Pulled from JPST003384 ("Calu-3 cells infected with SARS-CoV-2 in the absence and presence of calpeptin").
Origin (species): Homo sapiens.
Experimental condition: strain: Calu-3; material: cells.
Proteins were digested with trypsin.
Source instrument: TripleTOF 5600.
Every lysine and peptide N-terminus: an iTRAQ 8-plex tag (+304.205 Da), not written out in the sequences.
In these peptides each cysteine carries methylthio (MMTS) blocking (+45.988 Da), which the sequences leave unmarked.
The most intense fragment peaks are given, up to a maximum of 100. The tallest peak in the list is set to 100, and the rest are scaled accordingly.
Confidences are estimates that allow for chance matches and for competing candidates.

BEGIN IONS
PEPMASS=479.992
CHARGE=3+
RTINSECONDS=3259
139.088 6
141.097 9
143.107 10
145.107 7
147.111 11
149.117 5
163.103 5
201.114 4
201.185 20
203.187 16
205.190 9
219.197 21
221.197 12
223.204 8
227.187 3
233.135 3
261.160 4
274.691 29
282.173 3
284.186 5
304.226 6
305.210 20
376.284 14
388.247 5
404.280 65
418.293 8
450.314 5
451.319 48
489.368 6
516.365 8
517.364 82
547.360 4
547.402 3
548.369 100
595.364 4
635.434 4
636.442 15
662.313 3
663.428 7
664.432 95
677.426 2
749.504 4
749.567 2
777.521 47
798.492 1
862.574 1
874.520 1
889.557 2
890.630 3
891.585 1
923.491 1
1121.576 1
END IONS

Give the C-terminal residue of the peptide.
The residue is lysine (K).

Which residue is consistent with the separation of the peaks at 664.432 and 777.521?
Peak-to-peak difference 113.089; matches leucine or isoleucine (L/I), residue mass 113.084.

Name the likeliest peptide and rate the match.
VLFLIPK
Chance of being right: 98%

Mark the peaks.
int. LF: 261.160
y2^2+: 274.691
cleaved tag: 305.210
a1: 376.284
b1: 404.280
y1: 451.319
a2: 489.368
b2: 517.364
y2: 548.369
a3: 636.442
b3: 664.432
b4: 777.521

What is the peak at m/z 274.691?
Peak m/z 274.691 -> y2^2+: the last 2 residues (PK), charge 2+.